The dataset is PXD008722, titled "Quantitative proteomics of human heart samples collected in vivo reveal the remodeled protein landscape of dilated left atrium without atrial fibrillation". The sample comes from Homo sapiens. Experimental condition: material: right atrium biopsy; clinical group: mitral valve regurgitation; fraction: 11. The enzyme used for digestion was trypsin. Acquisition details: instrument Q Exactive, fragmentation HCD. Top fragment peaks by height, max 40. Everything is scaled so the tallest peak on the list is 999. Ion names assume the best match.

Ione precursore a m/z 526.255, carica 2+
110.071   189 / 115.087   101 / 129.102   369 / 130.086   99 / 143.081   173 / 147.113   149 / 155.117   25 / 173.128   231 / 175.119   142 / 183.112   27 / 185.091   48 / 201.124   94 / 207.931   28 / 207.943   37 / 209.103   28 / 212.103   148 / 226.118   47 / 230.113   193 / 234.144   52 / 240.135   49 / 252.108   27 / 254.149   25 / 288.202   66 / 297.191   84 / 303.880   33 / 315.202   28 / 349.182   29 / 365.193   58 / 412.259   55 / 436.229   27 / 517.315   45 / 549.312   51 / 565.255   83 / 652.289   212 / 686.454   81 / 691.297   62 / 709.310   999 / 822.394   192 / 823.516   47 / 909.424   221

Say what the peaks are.
y1 at 175.119 | y3 at 349.182 | y5 at 565.255 | y6 at 652.289 | y7 at 709.310 | y8 at 822.394 | y9 at 909.424 | b2 at 143.081 | b3 at 230.113 | y7-H2O at 691.297 | b3-H2O at 212.103 | a2 at 115.087 | int SL-CO at 173.128 | int SL-H2O at 183.112 | int SL at 201.124

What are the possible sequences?
AASLGSSQ(+0.98)SSR
ID confidence: 0.95

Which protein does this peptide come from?
Isoform 5 of Calpastatin (CAST, P20810-5), residues 49 to 59.

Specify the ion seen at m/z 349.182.
That's y3 at m/z 349.182, in other words the last 3 residues (SSR), charge 1+.